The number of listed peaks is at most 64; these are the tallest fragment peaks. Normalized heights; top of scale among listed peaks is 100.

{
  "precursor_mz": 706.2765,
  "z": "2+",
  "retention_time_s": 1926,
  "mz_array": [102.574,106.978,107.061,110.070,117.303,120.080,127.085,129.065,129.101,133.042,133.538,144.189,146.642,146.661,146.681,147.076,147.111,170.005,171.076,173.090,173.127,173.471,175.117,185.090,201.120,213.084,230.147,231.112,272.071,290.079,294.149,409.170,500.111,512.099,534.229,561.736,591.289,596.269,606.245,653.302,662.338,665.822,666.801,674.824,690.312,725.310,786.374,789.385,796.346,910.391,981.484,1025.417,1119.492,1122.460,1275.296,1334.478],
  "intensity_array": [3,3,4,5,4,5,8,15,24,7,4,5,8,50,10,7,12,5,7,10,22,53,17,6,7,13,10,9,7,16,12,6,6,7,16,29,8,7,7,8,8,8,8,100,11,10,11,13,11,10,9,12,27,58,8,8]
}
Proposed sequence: EC(cam)PDNAEEYER (confident, 99%)
Modified residues: carbamidomethylation on C2 | Molecular formula: C56H82N16O25S | Precursor mass error: +1.9 ppm | Share of listed intensity explained: 24% | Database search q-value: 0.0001 | Precursor neutral mass: 1410.538 Da | Stretches of unproven order: E1-C2, E8-E10
Labelled peaks: 133.04 is imm. C(cam), 175.12 is y1, 272.07 is b2-18, 290.08 is b2, 561.74 is y9^2+, 596.27 is y4, 725.31 is y5, 796.35 is y6, 910.39 is y7, 1025.42 is y8, 1122.46 is y9

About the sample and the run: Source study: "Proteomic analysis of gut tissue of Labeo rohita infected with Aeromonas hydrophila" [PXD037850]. The sample was prepared from Labeo rohita. Sample details: material: intestine tissue; treatment: vehicle (PBS injection); time: 48 hours post infection. Proteins were digested with trypsin. Mass spectrometer: Orbitrap Fusion. Fragmentation method: HCD.